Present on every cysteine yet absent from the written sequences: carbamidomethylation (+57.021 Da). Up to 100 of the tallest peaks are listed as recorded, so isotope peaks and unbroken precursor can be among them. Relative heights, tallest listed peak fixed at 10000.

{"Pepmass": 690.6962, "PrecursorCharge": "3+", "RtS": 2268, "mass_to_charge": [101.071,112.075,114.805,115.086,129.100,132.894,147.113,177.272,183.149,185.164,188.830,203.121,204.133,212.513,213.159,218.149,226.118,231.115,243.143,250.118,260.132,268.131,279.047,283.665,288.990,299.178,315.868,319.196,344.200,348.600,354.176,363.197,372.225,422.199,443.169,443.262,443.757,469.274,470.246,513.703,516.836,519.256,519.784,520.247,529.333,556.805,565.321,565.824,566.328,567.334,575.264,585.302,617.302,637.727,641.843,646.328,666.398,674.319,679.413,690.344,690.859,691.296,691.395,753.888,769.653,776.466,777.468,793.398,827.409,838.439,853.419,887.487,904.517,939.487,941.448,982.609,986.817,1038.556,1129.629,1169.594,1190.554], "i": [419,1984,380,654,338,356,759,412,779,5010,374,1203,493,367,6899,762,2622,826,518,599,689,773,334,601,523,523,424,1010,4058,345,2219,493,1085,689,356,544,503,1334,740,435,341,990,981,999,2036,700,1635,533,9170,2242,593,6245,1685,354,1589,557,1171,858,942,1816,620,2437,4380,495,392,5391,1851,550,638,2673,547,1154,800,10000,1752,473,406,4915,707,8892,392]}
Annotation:
- 566.328: y6
- 776.466: y8
- 226.118: int(PAG)
- 567.334: y6 M+1
- 354.176: int(PQQ)
- 112.075: a1
- 777.468: y8 M+1
- 941.448: b10
- 565.321: y11(2+)
- 469.274: y5
- 887.487: y9-NH3
- 372.225: y4
- 520.247: int(PPPGGN)
- 519.256: b5
- 679.413: y7
- 904.517: y9
- 268.131: b2
- 147.113: y1
- 1129.629: y11
- 556.805: y11-NH3(2+)
- 422.199: b4
- 827.409: b9
- 283.665: y6(2+)
- 250.118: b2-H2O
- 565.824: y11(2+) M+1
- 204.133: y2
- 101.071: imm Q
Proposed peptide: (ac)-PQGPPPPGGNPQQPLPPPAGK, firm, 99%
Modified residues: acetylation on the N-terminus; Chemical formula: C94H144N26O27; Precursor mass error: -1.3 ppm; Share of listed intensity explained: 34%; Bonds covered: 13 of 20; Source protein: Basic salivary proline-rich protein 3 (PRB3, Q04118); Location: 308-328; Residues the ladder does not order: P1-Q2, G3-P4, P6-G9, P11-Q12, P18-A19

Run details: The analysed material came from Homo sapiens. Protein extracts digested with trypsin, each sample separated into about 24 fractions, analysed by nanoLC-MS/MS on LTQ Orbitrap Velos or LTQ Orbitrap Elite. Digestion of the proteins employed trypsin. Which fragmentation method? HCD.